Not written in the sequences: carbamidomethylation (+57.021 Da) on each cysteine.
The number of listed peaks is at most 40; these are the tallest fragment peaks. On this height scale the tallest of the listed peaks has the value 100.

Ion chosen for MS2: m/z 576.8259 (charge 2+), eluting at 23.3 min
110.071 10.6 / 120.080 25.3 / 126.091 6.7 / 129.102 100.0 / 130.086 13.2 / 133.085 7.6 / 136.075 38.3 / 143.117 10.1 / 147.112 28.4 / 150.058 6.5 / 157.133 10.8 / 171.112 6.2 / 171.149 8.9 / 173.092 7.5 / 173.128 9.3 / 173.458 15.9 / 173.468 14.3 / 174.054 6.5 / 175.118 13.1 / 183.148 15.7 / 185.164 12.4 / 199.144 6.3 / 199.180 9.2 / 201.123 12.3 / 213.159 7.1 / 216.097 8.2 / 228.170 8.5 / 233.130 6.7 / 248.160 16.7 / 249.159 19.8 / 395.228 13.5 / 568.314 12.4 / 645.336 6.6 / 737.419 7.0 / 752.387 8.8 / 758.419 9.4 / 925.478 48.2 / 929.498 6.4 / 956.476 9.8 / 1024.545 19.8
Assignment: KVGMTQIFTK
ID confidence: secure
Calculated mass: 1151.6373 Da | Share of listed intensity explained: 51% | Cleavages seen: 7 of 9 | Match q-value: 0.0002 | Measured neutral mass: 1151.637 Da | Order taken from the database: G3-M4, T5-Q6
Fragment annotation: 129.102 = y1-H2O, 925.478 = y8, 147.112 = y1, 120.080 = imm. F, 1024.545 = y9, 248.160 = y2, 395.228 = y3, 130.086 = y1-NH3, 568.314 = p-NH3 2+, 758.419 = b7, 228.170 = b2, 737.419 = y6, 645.336 = b6

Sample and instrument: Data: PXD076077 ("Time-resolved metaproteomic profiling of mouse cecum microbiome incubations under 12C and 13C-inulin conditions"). Digested with trypsin. Spectra were acquired by HCD fragmentation; the instrument was Orbitrap Fusion.